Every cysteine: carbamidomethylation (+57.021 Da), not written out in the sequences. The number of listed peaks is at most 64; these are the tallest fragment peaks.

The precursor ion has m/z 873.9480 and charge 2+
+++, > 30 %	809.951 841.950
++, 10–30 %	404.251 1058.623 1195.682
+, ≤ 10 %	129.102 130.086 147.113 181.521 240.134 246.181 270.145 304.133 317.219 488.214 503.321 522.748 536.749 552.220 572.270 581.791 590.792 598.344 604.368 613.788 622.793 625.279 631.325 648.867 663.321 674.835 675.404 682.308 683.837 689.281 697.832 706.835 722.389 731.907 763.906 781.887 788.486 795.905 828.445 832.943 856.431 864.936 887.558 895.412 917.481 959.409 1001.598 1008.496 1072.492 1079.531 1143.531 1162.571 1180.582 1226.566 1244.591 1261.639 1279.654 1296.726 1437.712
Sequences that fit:
1) GVM(+15.99)M(+15.99)THGNVLATVSAVK, very strong
Formula: C73H127N21O24S2; Calculated monoisotopic mass: 1745.8804 Da; Explained intensity: 79%; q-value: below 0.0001; Source protein: Long chain acyl-CoA synthetase 9 (KIW84_061175, A0A9D5A3T3); Protein positions: 264-280; Protein's organism: Pisum sativum; Observed mass: 1745.881 Da; Residues whose order the peaks leave open: G1-V2
Peak annotations: 147.113 -> y1; 246.181 -> y2; 317.219 -> y3; 404.251 -> y4; 503.321 -> y5; 604.368 -> y6; 675.404 -> y7; 788.486 -> y8; 887.558 -> y9; 1001.598 -> y10; 1058.623 -> y11; 1195.682 -> y12; 598.344 -> y12^2+; 1296.726 -> y13; 648.867 -> y13^2+; 722.389 -> y14^2+; 795.905 -> y15^2+; 304.133 -> b3; 552.220 -> b5; 689.281 -> b6; 959.409 -> b9; 1072.492 -> b10; 536.749 -> b10^2+; 1143.531 -> b11; 572.270 -> b11^2+; 1244.591 -> b12; 622.793 -> b12^2+; 130.086 -> y1-NH3; 763.906 -> y15-CH4SO^2+; 240.134 -> b3-CH4SO; 488.214 -> b5-CH4SO; 625.279 -> b6-CH4SO; 895.412 -> b9-CH4SO; 1008.496 -> b10-CH4SO; 1079.531 -> b11-CH4SO; 1180.582 -> b12-CH4SO; 1226.566 -> b12-H2O; 613.788 -> b12-H2O^2+; 1279.654 -> b13-CH4SO; 663.321 -> b13-H2O^2+; 706.835 -> b14-H2O^2+; 1437.712 -> b15-CH4SO; 129.102 -> a2; 841.950 -> prec-CH4SO^2+; 864.936 -> prec-H2O^2+

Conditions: The sample under study is from Lathyrus oleraceus. The sample: material: chloroplast membrane fraction; extract: sucrose gradient membrane fraction, in-gel tryptic digest. Protease used: trypsin. Instrument used: Orbitrap Eclipse.